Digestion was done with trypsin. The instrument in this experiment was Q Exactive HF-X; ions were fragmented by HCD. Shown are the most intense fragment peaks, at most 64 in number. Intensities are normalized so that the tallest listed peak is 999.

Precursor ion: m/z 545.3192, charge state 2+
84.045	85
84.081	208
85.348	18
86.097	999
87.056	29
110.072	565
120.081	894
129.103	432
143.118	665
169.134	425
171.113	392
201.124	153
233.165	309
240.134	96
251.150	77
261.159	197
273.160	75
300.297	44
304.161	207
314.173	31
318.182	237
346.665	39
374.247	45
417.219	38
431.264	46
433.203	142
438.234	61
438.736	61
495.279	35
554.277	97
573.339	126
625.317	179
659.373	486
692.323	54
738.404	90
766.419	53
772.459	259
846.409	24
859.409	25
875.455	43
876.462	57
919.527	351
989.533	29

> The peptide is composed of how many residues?
Number of residues: 9.

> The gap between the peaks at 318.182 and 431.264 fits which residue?
The distance between the peaks is 113.082, which fits the residue mass of leucine or isoleucine (L/I), 113.084.

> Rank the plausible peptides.
AVFLLLEER 0.99

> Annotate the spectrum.
84.05 imm(E-H2O), 86.10 imm(L/I), 120.08 imm(F), 143.12 a2, 171.11 b2, 233.17 internal-FL-CO, 261.16 internal-FL, 304.16 y2, 318.18 b3, 374.25 internal-FLL, 431.26 b4, 433.20 y3, 659.37 y5, 772.46 y6, 919.53 y7

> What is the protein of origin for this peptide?
Transcription factor E3 (Tfe3, Q64092), residues 21 to 29.

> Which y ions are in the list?
y2, y3, y5, y6 and y7.

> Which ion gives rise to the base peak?
The peak at m/z 86.097 belongs to imm(L/I), i.e. the immonium ion of leucine or isoleucine.